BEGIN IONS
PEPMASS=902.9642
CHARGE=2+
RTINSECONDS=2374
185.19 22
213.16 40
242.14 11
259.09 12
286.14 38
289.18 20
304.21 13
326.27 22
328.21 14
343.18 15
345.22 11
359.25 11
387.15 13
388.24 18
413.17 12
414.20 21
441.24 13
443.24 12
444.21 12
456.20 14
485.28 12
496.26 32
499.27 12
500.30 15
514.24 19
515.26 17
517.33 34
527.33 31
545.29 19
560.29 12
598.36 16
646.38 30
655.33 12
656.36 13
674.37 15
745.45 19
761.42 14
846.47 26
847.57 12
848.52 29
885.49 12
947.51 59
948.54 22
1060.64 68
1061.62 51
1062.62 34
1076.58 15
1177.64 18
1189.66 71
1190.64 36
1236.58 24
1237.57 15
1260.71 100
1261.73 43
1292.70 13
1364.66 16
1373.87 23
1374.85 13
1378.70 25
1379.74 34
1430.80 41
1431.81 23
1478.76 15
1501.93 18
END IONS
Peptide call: ATMAGLAELTTVEEVAAK (probable)
Modified residues: none
Calculated monoisotopic mass: 1803.9288 Da
Mass error: -8.3 ppm
Share of listed intensity explained: 59%
Cleavages seen: 12 of 17
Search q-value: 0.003
Observed mass: 1803.914 Da
Labelled peaks: 289.18 is y3; 388.24 is y4; 517.33 is y5; 646.38 is y6; 846.47 is y8; 947.51 is y9; 1060.64 is y10; 1189.66 is y11; 1260.71 is y12; 1373.87 is y13; 1430.80 is y14; 1501.93 is y15; 304.21 is b3; 545.29 is b6; 499.27 is y5-H2O; 500.30 is y5-NH3; 286.14 is b3-H2O; 414.20 is b5-H2O; 527.33 is b6-H2O; 598.36 is b7-H2O; 745.45 is y7 or b8; 847.57 is y8 13C; 948.54 is y9 13C; 1061.62 is y10 13C; 1190.64 is y11 13C; 1261.73 is y12 13C; 1374.85 is y13 13C; 1431.81 is y14 13C

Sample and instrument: Proteins were subjected to digestion with trypsin. Instrument and fragmentation method: Orbitrap Fusion Lumos, HCD. Fragment tolerance: 0.5 m/z.